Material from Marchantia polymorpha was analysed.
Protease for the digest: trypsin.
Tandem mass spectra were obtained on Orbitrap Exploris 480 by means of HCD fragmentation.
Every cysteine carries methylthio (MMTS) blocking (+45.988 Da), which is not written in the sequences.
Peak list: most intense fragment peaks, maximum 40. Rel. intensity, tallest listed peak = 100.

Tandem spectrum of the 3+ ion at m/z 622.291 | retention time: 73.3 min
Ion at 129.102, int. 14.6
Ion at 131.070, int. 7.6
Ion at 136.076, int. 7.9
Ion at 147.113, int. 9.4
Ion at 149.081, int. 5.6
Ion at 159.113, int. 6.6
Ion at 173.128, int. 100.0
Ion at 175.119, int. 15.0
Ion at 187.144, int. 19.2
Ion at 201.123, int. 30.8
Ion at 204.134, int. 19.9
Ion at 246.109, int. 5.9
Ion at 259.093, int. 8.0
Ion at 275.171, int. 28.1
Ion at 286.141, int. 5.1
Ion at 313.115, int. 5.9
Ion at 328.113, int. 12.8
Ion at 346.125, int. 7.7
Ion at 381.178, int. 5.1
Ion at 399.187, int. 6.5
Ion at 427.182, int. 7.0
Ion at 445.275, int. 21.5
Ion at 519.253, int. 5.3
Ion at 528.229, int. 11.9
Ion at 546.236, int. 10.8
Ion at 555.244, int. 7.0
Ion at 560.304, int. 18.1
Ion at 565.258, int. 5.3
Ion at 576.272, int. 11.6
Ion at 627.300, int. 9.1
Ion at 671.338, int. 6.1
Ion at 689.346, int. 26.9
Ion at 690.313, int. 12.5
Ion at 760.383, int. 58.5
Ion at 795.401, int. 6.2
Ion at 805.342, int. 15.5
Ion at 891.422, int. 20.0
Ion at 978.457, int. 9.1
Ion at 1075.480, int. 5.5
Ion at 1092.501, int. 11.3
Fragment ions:
129.10 y1-H2O
147.11 y1
173.13 a2
201.12 b2
204.13 y2
259.09 internal EE
275.17 y3
286.14 internal DGL
328.11 internal EES-H2O
346.13 internal EES
445.28 y5
528.23 b5-H2O
546.24 b5
560.30 y6
627.30 b6-H2O
671.34 y7-H2O
689.35 y7
760.38 y8
891.42 y9
978.46 y10
1075.48 y11-NH3
1092.50 y11
Proposed sequence: TVEESVQNSMAEDGLAGK - very strong, 99%
PTMs: none; Calculated mass: 1863.8520 Da; Intensity explained: 74%; Protein's organism: Marchantia polymorpha; Measured neutral mass: 1863.851 Da; Order not fixed by the main ion series: T1-V2, E3-S5, V6-Q7, G14-L15